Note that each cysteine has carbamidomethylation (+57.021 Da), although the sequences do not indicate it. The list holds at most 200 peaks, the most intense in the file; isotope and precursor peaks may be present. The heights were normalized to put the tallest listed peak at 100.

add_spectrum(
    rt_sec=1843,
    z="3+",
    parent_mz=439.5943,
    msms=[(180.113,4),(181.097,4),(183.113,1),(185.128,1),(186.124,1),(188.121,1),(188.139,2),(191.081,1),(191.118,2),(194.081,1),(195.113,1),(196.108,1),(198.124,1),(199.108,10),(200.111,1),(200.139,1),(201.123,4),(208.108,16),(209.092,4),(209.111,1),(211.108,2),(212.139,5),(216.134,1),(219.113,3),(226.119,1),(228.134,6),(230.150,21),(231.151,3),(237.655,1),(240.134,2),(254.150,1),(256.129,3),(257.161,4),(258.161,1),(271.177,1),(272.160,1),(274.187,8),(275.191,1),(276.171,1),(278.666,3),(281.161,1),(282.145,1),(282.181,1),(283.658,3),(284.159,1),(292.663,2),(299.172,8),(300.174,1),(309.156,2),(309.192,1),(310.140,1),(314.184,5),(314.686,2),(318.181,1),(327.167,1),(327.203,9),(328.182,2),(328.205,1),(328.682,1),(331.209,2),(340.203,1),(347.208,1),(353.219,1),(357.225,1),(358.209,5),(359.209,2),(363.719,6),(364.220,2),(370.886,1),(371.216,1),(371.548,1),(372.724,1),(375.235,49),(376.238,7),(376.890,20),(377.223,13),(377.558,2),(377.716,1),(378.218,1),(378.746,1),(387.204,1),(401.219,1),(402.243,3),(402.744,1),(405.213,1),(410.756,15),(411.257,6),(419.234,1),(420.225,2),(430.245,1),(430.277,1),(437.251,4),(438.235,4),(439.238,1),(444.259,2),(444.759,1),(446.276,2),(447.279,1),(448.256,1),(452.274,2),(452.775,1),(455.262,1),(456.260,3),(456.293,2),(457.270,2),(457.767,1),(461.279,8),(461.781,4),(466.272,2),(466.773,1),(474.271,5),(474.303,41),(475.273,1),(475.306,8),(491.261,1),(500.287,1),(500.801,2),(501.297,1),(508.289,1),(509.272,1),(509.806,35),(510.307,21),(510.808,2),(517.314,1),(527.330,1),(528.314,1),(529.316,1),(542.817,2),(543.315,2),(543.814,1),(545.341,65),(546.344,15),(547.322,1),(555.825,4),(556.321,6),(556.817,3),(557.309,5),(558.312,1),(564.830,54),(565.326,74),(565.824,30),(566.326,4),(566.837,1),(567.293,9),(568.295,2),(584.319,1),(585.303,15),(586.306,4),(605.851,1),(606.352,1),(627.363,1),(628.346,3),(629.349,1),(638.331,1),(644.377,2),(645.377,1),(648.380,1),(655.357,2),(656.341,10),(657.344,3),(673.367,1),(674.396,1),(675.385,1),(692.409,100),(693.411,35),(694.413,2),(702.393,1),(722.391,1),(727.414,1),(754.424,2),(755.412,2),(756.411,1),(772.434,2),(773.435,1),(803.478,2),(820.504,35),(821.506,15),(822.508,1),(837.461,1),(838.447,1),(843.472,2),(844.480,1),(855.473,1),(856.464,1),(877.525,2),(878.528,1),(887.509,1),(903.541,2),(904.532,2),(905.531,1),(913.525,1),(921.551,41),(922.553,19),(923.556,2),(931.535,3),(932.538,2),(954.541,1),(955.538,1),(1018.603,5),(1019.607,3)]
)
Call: AVQPTKFAVTVR, 0.99
Modifications: none; Formula: C60H101N17O16; Bonds covered: 8 of 11; Organism: Chaetomium thermophilum; Neutral mass: 1315.761 Da
Marked peaks:
181.10 → internal-PT-H2O
183.11 → internal-VT-H2O
188.12 → y3^2
191.12 → internal-FA-CO
198.12 → internal-QP-CO
199.11 → internal-PT
200.11 → internal-PT 13C
200.14 → internal-VQ-CO
201.12 → internal-VT
212.14 → internal-TK-H2O
219.11 → internal-FA
226.12 → internal-QP
228.13 → internal-VQ
230.15 → internal-TK
231.15 → internal-TK 13C
237.66 → y4^2
254.15 → internal-AVT-H2O
257.16 → y2-NH3
271.18 → a3
272.16 → internal-AVT
274.19 → y2
275.19 → y2 13C
276.17 → internal-KF
281.16 → b3-H2O
282.15 → b3-NH3
299.17 → b3
300.17 → b3 13C
309.16 → internal-QPT-H2O
309.19 → internal-PTK-H2O
318.18 → internal-FAV
327.17 → internal-QPT
327.20 → internal-PTK
328.21 → internal-PTK 13C
340.20 → y9^3
347.21 → internal-KFA
357.23 → y3-H2O
358.21 → y3-NH3
359.21 → y3-NH3 13C
375.24 → y3
376.24 → y3 13C
377.72 → b7-H2O^2
402.24 → y7-NH3^2
402.74 → y7-NH3^2 13C
410.76 → y7^2
411.26 → y7^2 13C
446.28 → internal-KFAV
447.28 → internal-KFAV 13C
448.26 → internal-TKFA
452.27 → y8-H2O^2
452.78 → y8-H2O^2 13C
455.26 → internal-QPTK
456.29 → y4-H2O
461.28 → y8^2
461.78 → y8^2 13C
474.27 → internal-PTKF
474.30 → y4
475.27 → internal-PTKF 13C
475.31 → y4 13C
500.80 → y9-H2O^2
509.81 → y9^2
510.31 → y9^2 13C
510.81 → y9^2 13C2
527.33 → y5-H2O
528.31 → y5-NH3
545.34 → y5
546.34 → y5 13C
564.83 → y10-H2O^2
565.33 → y10-NH3^2
565.82 → y10-NH3^2 13C
566.33 → y10-NH3^2 13C2
644.38 → internal-PTKFAV
645.38 → internal-PTKFAV 13C
674.40 → y6-H2O
675.39 → y6-NH3
692.41 → y6
693.41 → y6 13C
694.41 → y6 13C2
754.42 → b7-H2O
755.41 → b7-NH3
756.41 → b7-NH3 13C
772.43 → b7
773.44 → b7 13C
803.48 → y7-NH3
820.50 → y7
821.51 → y7 13C
822.51 → y7 13C2
843.47 → b8
844.48 → b8 13C
903.54 → y8-H2O
904.53 → y8-NH3
905.53 → y8-NH3 13C
921.55 → y8
922.55 → y8 13C
923.56 → y8 13C2
1018.60 → y9
1019.61 → y9 13C

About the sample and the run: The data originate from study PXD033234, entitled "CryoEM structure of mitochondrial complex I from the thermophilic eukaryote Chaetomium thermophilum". Material from Thermochaetoides thermophila was analysed. Purified complex I reduced with TCEP, alkylated with IAA, digested on S-Trap, C18 desalted; nanoLC on 50 cm C18 column, 45 min gradient, Orbitrap Fusion Lumos data-dependent HCD. The sample: material: purified mitochondrial complex I. Digestion: trypsin. Data were collected with HCD fragmentation on Orbitrap Fusion Lumos.